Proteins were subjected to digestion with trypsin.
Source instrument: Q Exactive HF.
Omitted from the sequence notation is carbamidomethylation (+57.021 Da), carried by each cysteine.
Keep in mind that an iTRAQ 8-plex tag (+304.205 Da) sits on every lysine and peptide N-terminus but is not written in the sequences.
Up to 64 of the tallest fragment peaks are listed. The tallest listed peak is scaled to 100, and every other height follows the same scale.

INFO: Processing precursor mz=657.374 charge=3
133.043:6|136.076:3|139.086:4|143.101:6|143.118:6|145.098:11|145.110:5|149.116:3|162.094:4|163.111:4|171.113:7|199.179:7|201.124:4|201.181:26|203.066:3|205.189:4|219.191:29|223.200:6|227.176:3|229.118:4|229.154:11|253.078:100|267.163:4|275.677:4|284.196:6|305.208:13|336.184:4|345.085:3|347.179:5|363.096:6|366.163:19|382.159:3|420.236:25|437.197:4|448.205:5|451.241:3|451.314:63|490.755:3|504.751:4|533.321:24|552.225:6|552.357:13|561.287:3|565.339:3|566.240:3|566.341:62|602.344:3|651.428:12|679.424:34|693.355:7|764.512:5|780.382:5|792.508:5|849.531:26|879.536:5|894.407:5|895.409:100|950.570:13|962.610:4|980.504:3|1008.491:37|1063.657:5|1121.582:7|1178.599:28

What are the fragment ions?
ion	m/z
y1 +K	451.314
y2 +D	566.341
y3 +L	679.424
y4 +L	792.508
y5 +G	849.531
y6 +L	962.610
b1 +D	420.236
b2 +I	533.321
b3 +C	693.355
b4 +S	780.382
b5 +D	895.409
b6 +I	1008.491
b7 +L	1121.582
b8 +G	1178.599
int. LG-CO	143.118
int. LG	171.113
int. IL-CO	199.179
int. DI-CO	201.124
int. SD	203.066
int. IL	227.176
int. DI	229.118
int. ILG	284.196
int. CSD-H2O	345.085
int. CSD	363.096
C(cam) immonium	133.043
tag ion	305.208

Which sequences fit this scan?
1) DICSDILGLLDK (confident, 99%)

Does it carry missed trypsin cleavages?
Zero.